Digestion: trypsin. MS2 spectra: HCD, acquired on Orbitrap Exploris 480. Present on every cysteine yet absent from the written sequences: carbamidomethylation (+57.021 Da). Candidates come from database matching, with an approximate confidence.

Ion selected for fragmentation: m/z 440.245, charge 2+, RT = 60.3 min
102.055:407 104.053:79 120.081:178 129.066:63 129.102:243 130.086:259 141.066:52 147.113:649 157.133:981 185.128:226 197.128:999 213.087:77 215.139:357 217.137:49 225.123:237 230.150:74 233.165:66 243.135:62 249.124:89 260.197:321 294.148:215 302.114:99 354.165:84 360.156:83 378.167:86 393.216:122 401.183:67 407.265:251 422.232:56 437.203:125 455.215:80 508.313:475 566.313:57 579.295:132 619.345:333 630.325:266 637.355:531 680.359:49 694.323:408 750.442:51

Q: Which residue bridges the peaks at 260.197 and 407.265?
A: Spacing 147.068 -> phenylalanine (F), residue mass 147.068.

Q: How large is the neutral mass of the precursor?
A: Computed: 878.475 Da. Method: (m/z − 1.00728) × 2.

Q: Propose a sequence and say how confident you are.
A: ELETFIK
Confidence: high, 98%
Competing matches: none close

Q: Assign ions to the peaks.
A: 147.11 -> y1+; 260.20 -> y2+; 407.27 -> y3+; 508.31 -> y4+; 637.36 -> y5+; 750.44 -> y6+; 243.14 -> b2+; 129.10 -> y1-H2O+; 130.09 -> y1-NH3+; 619.35 -> y5-H2O+; 225.12 -> b2-H2O+; 354.17 -> b3-H2O+; 455.22 -> b4-H2O+; 102.06 -> a1+; 215.14 -> a2+; 249.12 -> int. TF; 360.16 -> int. ETF-H2O; 378.17 -> int. ETF; 120.08 -> F immonium

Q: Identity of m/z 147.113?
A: m/z 147.113 corresponds to y1+, i.e. the last residue (K), charge 1+.

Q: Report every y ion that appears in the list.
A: y1, y2, y3, y4, y5 and y6.